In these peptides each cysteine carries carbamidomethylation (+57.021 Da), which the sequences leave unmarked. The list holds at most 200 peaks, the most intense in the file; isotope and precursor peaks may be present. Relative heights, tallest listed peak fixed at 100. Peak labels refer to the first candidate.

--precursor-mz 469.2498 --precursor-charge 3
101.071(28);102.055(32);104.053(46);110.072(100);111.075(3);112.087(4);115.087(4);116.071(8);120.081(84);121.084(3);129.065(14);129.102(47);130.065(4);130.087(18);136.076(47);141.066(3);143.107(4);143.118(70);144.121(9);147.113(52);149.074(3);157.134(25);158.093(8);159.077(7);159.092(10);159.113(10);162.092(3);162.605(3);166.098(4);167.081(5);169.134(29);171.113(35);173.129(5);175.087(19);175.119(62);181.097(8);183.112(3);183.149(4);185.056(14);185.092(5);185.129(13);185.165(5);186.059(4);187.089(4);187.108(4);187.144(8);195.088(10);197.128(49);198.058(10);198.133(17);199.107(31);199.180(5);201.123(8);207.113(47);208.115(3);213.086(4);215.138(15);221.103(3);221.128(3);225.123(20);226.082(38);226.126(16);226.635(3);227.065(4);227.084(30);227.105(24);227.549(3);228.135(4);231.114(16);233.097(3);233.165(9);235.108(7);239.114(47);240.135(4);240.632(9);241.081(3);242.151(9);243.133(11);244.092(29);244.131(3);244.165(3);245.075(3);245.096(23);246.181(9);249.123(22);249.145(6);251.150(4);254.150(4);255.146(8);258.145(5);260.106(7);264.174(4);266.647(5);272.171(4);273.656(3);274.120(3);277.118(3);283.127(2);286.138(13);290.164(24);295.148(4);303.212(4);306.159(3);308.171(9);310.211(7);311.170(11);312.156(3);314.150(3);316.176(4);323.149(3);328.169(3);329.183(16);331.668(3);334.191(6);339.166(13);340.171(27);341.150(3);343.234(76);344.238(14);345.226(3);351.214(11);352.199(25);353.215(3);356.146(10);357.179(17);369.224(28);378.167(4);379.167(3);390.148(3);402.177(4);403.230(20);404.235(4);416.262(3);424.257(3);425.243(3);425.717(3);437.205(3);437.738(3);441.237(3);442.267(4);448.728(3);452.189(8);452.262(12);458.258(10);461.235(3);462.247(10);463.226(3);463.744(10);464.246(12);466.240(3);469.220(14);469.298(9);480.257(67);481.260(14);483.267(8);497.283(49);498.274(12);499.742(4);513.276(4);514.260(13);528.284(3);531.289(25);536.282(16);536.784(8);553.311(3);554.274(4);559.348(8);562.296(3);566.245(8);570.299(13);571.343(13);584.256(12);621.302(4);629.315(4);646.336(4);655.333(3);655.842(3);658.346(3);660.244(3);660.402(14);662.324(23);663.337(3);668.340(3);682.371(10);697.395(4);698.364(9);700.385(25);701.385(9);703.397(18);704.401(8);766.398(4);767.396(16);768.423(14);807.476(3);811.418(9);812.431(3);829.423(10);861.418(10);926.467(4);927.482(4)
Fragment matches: 147.113 is y1 +K, 246.181 is y2 +V, 343.234 is y3 +P, 458.258 is y4 +D, 571.343 is y5 +L, 700.385 is y6 +E, 829.423 is y7 +E, 463.744 is y8++ +P, 239.114 is b2 +HT, 352.199 is b3 +L, 480.257 is b4 +Q, 240.632 is b4++, 129.102 is y1-H2O, 130.087 is y1-NH3, 441.237 is y4-NH3, 682.371 is y6-H2O, 811.418 is y7-H2O, 221.103 is b2-H2O, 334.191 is b3-H2O, 462.247 is b4-H2O, 463.226 is b4-NH3, 621.302 is b11-H2O++, 452.262 is a4, 312.156 is internal DPV, 356.146 is internal PEE, 584.256 is internal PEELD, 101.071 is imm(Q), 102.055 is imm(E), 110.072 is imm(H), 111.075 is imm(H) isotope, 344.238 is y3 isotope, 464.246 is y8++ isotope, 481.260 is b4 isotope, 701.385 is y6 isotope
Proposed sequence: HTLQPEELDPVK
Assignment confidence: 99%
Modifications: none | Molecular formula: C62H100N16O21 | Monoisotopic mass: 1404.7249 Da | Mass error: +1.9 ppm | Explained intensity: 28% | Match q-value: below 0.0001 | Species: Myxococcus xanthus | Residues whose order the peaks leave open: H1-T2
Probably co-isolated: GIASLPGAPR (2+, m/z 469.77): 171.113 is b2, 175.119 is y1, 242.151 is b3, 272.171 is y2, 329.183 is b4, 442.267 is b5, 497.283 is y5, 697.395 is y7

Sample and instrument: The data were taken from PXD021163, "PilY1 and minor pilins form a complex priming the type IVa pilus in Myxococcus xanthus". Taxonomy: Myxococcus xanthus DK 1622. Cells lysed in 2% SLS at 95 °C, reduced (TCEP), alkylated (iodoacetamide), acetone precipitated, trypsin digested, C18 desalted; nanoLC C18 120 min gradient on Q Exactive Plus, data-dependent MS/MS, label-free quantification (iBAQ). Recorded for this sample: strain: DK1622 derivative. Protease used: trypsin.